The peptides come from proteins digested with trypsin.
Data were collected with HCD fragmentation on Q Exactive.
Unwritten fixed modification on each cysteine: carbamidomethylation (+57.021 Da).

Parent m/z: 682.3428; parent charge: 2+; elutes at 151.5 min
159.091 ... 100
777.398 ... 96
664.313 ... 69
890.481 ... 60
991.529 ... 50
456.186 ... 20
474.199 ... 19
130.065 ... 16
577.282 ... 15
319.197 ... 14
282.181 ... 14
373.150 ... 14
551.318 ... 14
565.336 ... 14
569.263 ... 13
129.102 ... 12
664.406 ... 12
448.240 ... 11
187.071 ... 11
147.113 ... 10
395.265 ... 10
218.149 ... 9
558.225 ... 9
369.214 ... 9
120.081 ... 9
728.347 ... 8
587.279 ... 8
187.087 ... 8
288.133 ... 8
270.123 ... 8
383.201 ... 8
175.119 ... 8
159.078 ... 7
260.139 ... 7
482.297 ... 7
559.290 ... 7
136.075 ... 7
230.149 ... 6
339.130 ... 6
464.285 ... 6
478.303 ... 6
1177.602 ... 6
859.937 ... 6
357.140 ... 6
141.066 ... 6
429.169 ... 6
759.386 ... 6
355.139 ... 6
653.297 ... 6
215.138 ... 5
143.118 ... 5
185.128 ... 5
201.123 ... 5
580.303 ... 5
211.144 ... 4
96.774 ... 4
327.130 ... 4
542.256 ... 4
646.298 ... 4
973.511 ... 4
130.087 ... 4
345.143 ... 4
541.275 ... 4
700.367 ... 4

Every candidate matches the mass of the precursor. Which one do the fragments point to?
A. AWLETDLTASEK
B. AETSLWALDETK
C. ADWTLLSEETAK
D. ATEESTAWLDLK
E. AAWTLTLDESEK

C = ADWTLLSEETAK. Matches among the b and y ions: 1 for A, 1 for B, 15 for C, 1 for D and 1 for E.

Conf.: 99%
Marked peaks: y1 = 147.113; y2 = 218.149; y3 = 319.197; y4 = 448.240; y5 = 577.282; y6 = 664.313; y7 = 777.398; y8 = 890.481; y9 = 991.529; y10 = 1177.602; b2 = 187.071; b3 = 373.150; b4 = 474.199; b5 = 587.279; b6 = 700.367; y1-H2O = 129.102; y1-NH3 = 130.087; y2-NH3 = 201.123; y6-H2O = 646.298; y7-H2O = 759.386; y9-H2O = 973.511; y10-H2O^2 = 580.303; b3-H2O = 355.139; b4-H2O = 456.186; a2 = 159.078; a5 = 559.290; int(TL) = 215.138; int(WT-CO) = 260.139; int(WT-H2O) = 270.123; int(WT) = 288.133; imm W = 159.091